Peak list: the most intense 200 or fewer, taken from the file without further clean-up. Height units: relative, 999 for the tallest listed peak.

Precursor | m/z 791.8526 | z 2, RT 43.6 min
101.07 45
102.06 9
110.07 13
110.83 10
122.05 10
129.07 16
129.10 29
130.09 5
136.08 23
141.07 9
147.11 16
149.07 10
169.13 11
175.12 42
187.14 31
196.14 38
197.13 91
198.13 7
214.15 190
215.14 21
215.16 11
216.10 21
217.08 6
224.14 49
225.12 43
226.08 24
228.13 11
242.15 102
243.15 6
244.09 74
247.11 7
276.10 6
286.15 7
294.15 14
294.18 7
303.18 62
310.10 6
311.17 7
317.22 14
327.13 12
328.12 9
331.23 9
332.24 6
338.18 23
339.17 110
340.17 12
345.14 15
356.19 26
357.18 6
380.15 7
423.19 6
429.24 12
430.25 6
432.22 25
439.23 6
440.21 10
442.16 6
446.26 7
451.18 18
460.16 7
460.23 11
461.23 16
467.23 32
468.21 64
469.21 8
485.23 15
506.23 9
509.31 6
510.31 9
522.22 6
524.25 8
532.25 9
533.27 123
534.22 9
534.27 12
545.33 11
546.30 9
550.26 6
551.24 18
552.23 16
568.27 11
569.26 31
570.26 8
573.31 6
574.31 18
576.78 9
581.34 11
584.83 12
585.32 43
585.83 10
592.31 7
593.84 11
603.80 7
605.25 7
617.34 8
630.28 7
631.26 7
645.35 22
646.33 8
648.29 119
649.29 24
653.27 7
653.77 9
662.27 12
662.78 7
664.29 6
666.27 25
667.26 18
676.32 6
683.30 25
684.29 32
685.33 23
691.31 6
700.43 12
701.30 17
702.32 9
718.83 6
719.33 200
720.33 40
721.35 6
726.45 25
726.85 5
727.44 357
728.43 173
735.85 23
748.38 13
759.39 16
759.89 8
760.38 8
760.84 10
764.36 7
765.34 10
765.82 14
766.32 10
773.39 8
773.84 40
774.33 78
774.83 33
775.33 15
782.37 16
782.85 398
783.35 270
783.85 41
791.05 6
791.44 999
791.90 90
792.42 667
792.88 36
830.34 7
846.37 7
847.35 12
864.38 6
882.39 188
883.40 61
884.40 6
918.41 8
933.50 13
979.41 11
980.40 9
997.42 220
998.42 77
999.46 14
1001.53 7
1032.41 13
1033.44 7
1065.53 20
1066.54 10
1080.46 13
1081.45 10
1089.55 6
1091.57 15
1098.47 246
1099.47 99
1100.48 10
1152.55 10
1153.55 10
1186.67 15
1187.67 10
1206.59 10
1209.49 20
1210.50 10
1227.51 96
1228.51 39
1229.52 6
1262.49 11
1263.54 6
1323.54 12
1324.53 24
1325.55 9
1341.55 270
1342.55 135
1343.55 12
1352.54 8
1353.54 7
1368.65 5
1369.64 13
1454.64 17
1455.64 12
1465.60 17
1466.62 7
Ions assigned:
* 175.12 = y1 +R
* 303.18 = y2 +Q
* 432.22 = y3 +E
* 533.27 = y4 +T
* 648.29 = y5 +D
* 719.33 = y6 +A
* 882.39 = y7 +Y
* 997.42 = y8 +D
* 1098.47 = y9 +T
* 1227.51 = y10 +E
* 1341.55 = y11 +N
* 1454.64 = y12 +L
* 242.15 = b2 +QL
* 356.19 = b3 +N
* 485.23 = b4 +E
* 286.15 = y2-NH3
* 630.28 = y5-H2O
* 979.41 = y8-H2O
* 1080.46 = y9-H2O
* 1081.45 = y9-NH3
* 1209.49 = y10-H2O
* 605.25 = y10-H2O 2+
* 1323.54 = y11-H2O
* 1324.53 = y11-NH3
* 662.27 = y11-H2O 2+
* 224.14 = b2-H2O
* 225.12 = b2-NH3
* 338.18 = b3-H2O
* 339.17 = b3-NH3
* 467.23 = b4-H2O
* 468.21 = b4-NH3
* 568.27 = b5-H2O
* 569.26 = b5-NH3
* 683.30 = b6-H2O
* 684.29 = b6-NH3
* 847.35 = b7-NH3
* 101.07 = a1
* 214.15 = a2
* 782.85 = parent-H2O 2+
* 216.10 = internal-NE-CO
* 217.08 = internal-TD
* 226.08 = internal-NE-H2O
* 228.13 = internal-LN
* 244.09 = internal-NE
* 327.13 = internal-NET-H2O
* 345.14 = internal-NET
* 357.18 = internal-LNE
* 380.15 = internal-TDY
* 451.18 = internal-TDYA
* 102.06 = E immonium
* 136.08 = Y immonium
* 243.15 = b2 isotope
* 340.17 = b3-NH3 isotope
* 469.21 = b4-NH3 isotope
* 534.27 = y4 isotope
* 570.26 = b5-NH3 isotope
* 662.78 = y11-H2O 2+ isotope
* 720.33 = y6 isotope
* 783.35 = parent-H2O 2+ isotope
* 783.85 = parent-H2O 2+ 2nd isotope
* 883.40 = y7 isotope
* 884.40 = y7 2nd isotope
* 998.42 = y8 isotope
* 1099.47 = y9 isotope
* 1100.48 = y9 2nd isotope
* 1210.50 = y10-H2O isotope
* 1228.51 = y10 isotope
* 1229.52 = y10 2nd isotope
* 1325.55 = y11-NH3 isotope
* 1342.55 = y11 isotope
* 1343.55 = y11 2nd isotope
* 1455.64 = y12 isotope
Sequences that fit:
1. QLNETDYADTEQR	0.99
PTMs: none
Monoisotopic mass: 1581.6907 Da
Precursor error: -0.0 ppm
Matched intensity: 51%
Bonds covered: 12 of 12
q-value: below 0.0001
Neutral mass: 1581.691 Da

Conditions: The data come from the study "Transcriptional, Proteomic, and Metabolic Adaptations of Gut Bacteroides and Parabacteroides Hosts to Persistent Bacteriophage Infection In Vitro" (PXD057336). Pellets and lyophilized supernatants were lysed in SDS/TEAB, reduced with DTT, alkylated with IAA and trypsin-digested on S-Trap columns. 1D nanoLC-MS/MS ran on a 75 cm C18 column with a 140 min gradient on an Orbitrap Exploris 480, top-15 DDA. Proteins were subjected to digestion with trypsin. The instrument was Orbitrap Exploris 480, and the fragmentation method was HCD.